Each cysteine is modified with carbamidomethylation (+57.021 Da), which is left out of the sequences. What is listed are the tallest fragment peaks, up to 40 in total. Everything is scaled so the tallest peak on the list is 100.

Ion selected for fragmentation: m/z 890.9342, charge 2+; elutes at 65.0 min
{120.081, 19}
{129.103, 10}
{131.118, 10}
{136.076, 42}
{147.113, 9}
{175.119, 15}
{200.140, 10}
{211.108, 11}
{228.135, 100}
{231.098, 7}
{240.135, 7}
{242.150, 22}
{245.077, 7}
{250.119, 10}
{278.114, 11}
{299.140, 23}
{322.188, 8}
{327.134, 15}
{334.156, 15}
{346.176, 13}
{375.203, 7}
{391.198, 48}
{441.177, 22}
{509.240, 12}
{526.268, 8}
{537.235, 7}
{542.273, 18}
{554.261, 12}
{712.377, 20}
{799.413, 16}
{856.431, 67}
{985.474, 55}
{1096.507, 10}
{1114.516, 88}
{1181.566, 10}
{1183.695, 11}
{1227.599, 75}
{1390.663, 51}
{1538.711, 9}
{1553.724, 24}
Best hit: INYYLEEGSGLGYFR
Confidence in the match: 0.99
PTMs: none | Molecular formula: C83H117N19O25 | Intensity explained: 84% | From protein: Protocadherin-like protein (LOC116305383, A0A6P8IZC5) | Protein positions: 503-517 | Precursor neutral mass: 1779.854 Da
Fragment assignments:
{120.081, 19} = imm. F
{129.103, 10} = n/a
{131.118, 10} = n/a
{136.076, 42} = imm. Y
{147.113, 9} = n/a
{175.119, 15} = y1
{200.140, 10} = a2
{211.108, 11} = b2-NH3
{228.135, 100} = b2
{231.098, 7} = n/a
{240.135, 7} = n/a
{242.150, 22} = n/a
{245.077, 7} = n/a
{250.119, 10} = int(NY-CO)
{278.114, 11} = int(NY)
{299.140, 23} = int(YY-CO)
{322.188, 8} = y2
{327.134, 15} = int(YY)
{334.156, 15} = n/a
{346.176, 13} = n/a
{375.203, 7} = n/a
{391.198, 48} = b3
{441.177, 22} = int(NYY)
{509.240, 12} = n/a
{526.268, 8} = a4
{537.235, 7} = b4-NH3
{542.273, 18} = y4
{554.261, 12} = b4
{712.377, 20} = y6
{799.413, 16} = y7
{856.431, 67} = y8
{985.474, 55} = y9
{1096.507, 10} = y10-H2O
{1114.516, 88} = y10
{1181.566, 10} = n/a
{1183.695, 11} = n/a
{1227.599, 75} = y11
{1390.663, 51} = y12
{1538.711, 9} = n/a
{1553.724, 24} = y13

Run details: Biological source: Actinia fragacea. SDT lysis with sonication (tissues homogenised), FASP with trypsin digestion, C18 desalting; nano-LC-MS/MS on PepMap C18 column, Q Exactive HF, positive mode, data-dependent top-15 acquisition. Sample conditions: extract: SDT buffer protein extract, trypsin digest. Protein cleavage by trypsin. Run on Q Exactive HF, fragmented with HCD.